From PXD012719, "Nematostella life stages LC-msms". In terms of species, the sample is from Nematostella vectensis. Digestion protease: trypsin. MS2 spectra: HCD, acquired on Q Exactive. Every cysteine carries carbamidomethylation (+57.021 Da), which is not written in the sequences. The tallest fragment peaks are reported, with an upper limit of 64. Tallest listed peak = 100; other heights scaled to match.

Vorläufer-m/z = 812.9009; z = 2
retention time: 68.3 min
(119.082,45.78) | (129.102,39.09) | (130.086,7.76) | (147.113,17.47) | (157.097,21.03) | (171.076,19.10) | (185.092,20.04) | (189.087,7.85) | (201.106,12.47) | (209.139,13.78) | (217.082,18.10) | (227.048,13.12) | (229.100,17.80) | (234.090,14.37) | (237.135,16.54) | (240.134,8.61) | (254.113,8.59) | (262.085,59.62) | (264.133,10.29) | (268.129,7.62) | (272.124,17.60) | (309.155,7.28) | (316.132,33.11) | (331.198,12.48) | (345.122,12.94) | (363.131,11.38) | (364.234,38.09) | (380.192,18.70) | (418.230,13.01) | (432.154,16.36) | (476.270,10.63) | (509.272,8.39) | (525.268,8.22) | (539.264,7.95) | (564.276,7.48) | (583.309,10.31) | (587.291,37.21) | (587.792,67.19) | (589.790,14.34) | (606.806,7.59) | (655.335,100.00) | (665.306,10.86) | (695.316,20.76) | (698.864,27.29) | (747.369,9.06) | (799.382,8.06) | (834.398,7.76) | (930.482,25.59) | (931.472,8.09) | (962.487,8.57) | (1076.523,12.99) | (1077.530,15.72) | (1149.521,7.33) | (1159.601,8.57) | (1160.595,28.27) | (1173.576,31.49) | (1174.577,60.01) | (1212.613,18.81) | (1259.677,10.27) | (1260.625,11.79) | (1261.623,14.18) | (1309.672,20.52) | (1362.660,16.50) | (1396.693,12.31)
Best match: MPSPPGQPVEEKSEL
How sure: strong, 90%
PTMs: none | Formula: C70H113N17O25S | Calculated mass: 1623.7814 Da | Intensity explained: 27% | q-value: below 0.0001 | Source protein: Uncharacterized protein (NEMVEDRAFT_v1g243056, A7S5T0) | Residues: 152-166
Ions assigned: y4 476.270 | y8 930.482 | y11 +PGQ 1212.613 | y11^2 606.806 | y12 +P 1309.672 | y12^2 655.335 | y13 +S 1396.693 | y14^2 +P 747.369 | b2 +MP 229.100 | b3 +S 316.132 | b7 695.316 | b11 1149.521 | a2 201.106 | int(PPGQ) 380.192 | int(PSPPGQ) 564.276 | int(PVEEK) 583.309